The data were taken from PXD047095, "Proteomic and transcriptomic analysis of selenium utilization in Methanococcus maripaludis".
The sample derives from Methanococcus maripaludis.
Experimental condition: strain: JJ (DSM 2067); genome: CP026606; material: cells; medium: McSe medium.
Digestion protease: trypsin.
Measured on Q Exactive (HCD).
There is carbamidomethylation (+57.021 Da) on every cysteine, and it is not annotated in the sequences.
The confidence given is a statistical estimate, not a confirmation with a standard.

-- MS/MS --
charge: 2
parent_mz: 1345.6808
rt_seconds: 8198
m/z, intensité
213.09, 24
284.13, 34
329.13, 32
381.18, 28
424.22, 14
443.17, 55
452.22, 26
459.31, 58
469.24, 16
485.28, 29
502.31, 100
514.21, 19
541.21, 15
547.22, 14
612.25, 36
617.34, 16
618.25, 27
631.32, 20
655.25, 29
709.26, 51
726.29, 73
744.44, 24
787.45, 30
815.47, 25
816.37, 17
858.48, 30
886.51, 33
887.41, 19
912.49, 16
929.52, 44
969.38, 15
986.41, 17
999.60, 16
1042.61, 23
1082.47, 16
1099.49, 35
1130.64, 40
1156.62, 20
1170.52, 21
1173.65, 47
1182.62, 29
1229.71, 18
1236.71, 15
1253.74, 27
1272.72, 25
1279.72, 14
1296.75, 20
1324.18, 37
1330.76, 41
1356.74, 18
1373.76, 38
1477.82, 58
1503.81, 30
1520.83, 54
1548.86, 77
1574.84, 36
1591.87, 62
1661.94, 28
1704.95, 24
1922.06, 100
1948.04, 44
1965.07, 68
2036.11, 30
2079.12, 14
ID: APDPACNPYLAFTVMLAAGLDGVK[Carbamyl]R - 85%; alternatively anything else - 15%
Backbone bonds with an ion: 16 of 24
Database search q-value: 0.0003
Protein match: Glutamine synthetase (glnA, O59648)
Position in protein: 339-363
Taxon: Methanococcus maripaludis
Order not shown by the fragments: A1-D3, P8-Y9, M15-L16, G19-L20, G22-R25
Marked peaks:
int(PD): 213.09
b3+: 284.13
int(PAC): 329.13
b4+: 381.18
a5+: 424.22
int(PACN): 443.17
b5+: 452.22
y4-NH3+: 485.28
y4+: 502.31
int(PDPAC): 541.21
b6+: 612.25
y5+: 617.34
int(PDPACN): 655.25
b7-NH3+: 709.26
b7+: 726.29
y7+: 787.45
y8+: 858.48
y9-NH3+: 912.49
y9+: 929.52
b9-NH3+: 969.38
b9+: 986.41
b10-NH3+: 1082.47
b10+: 1099.49
y11-NH3+: 1156.62
b11+: 1170.52
y11+: 1173.65
y12+: 1272.72
y13-NH3+: 1356.74
y13+: 1373.76
y14-NH3+: 1503.81
y14+: 1520.83
y15-NH3+: 1574.84
y15+: 1591.87
y16+: 1704.95
y18-NH3+: 1948.04
y18+: 1965.07
y19+: 2079.12